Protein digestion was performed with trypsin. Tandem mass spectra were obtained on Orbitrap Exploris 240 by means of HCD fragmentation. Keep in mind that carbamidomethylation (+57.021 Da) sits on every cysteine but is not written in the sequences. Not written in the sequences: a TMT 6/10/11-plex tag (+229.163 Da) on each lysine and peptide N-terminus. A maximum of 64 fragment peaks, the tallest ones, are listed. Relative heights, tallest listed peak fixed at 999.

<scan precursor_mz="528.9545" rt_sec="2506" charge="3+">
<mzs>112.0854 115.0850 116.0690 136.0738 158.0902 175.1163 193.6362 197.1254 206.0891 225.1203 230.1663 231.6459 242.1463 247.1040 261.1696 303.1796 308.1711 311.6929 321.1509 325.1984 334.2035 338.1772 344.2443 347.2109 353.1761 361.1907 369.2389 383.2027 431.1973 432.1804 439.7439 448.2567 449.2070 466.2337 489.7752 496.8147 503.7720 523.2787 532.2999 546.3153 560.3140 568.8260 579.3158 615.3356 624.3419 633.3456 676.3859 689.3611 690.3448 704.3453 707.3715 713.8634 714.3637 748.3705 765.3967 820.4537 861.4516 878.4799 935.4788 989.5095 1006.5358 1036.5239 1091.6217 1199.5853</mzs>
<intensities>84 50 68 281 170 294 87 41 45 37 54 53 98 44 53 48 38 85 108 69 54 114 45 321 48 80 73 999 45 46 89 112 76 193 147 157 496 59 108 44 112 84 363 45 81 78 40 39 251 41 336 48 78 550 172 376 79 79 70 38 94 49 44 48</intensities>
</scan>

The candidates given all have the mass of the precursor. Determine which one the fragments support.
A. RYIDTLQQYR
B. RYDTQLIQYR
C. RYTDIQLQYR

Answer: C

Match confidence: very high
Peak labels:
mz,ion
112.0854,imm R-NH3
136.0738,imm Y
158.0902,y1-NH3
175.1163,y1
193.6362,b1^2+
230.1663,intact tag
242.1463,IQ internal
321.1509,y2-NH3
338.1772,y2
383.2027,b4^2+
439.7439,b5^2+
449.2070,y3-NH3
466.2337,y3
503.7720,b6^2+
523.2787,p-NH3^3+
532.2999,b2-NH3
560.3140,b7^2+
579.3158,y4
615.3356,b8-H2O^2+
624.3419,b8^2+
633.3456,b3-NH3
690.3448,y5-NH3
707.3715,y5
748.3705,b4-NH3
765.3967,b4
820.4537,y6
861.4516,b5-NH3
878.4799,b5
935.4788,y7
989.5095,b6-NH3
1006.5358,b6
1036.5239,y8
1199.5853,y9